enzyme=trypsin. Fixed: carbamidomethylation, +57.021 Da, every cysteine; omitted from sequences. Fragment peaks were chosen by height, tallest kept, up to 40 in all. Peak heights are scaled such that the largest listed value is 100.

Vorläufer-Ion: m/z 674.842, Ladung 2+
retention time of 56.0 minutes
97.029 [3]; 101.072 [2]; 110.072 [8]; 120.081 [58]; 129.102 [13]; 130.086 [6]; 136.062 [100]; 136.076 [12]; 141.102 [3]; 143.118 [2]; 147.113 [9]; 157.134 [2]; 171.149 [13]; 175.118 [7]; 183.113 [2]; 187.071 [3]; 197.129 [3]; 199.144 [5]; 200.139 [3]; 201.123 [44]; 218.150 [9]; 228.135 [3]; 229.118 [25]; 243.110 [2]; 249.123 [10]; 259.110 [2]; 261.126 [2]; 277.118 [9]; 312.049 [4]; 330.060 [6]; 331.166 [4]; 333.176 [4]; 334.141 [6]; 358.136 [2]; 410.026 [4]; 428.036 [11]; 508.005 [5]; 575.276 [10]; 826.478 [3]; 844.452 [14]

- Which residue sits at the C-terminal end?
  The residue is lysine (K).

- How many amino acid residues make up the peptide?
  Its length is 12 residues.

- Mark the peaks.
  y1 at 147.113, y2 at 218.150, y3 at 333.176, y5 at 575.276, y8 at 844.452, b2 at 229.118, y1-H2O at 129.102, y1-NH3 at 130.086, y2-H2O at 200.139, a2 at 201.123, internal EG at 187.071, internal NQ at 243.110, internal FE-CO at 249.123, internal FE-H2O at 259.110, internal FE at 277.118, internal FEG at 334.141, internal NQD at 358.136, Imm-Q at 101.072, Imm-F at 120.081

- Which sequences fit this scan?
  DLFEGLVNQDAK
Estimated probability: 99%